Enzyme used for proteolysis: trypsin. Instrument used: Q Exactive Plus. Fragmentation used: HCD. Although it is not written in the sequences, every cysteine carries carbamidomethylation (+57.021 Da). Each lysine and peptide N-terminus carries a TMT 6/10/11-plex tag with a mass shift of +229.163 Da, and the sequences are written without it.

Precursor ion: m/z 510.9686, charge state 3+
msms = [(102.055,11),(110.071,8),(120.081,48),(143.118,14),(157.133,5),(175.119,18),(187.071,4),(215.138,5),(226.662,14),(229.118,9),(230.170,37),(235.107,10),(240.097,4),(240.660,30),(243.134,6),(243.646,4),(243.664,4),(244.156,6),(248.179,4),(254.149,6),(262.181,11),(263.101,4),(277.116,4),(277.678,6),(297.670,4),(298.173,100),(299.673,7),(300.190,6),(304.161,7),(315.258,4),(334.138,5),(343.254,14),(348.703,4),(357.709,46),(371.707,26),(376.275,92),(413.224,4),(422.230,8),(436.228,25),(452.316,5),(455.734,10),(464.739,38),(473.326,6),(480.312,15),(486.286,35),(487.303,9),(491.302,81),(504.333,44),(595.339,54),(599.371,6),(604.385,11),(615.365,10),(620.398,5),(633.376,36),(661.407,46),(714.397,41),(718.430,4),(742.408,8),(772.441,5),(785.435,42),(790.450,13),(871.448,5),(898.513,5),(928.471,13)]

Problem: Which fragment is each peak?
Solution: y1 +K = 376.28, y2 +Q = 504.33, y3 +E = 633.38, b3 +AGQ = 486.29, b4 +L = 599.37, b5 +D = 714.40, b6 +A = 785.44, b7 +L = 898.51, y2-NH3 = 487.30, y2-NH3++ = 244.16, y3-H2O = 615.37, immonium E = 102.06, intact tag = 230.17

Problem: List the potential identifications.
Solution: AGQLDALEQK
Reliability: very high, 99%
Other possibilities: none
Apparently also in the isolation window: IHDFEGIDK (3+, m/z 511.29): b2 = 480.31, y2 = 491.30, b3 = 595.34, y3 = 604.39, y4 = 661.41, b4 = 742.41, y5 = 790.45, b5 = 871.45, b6 = 928.47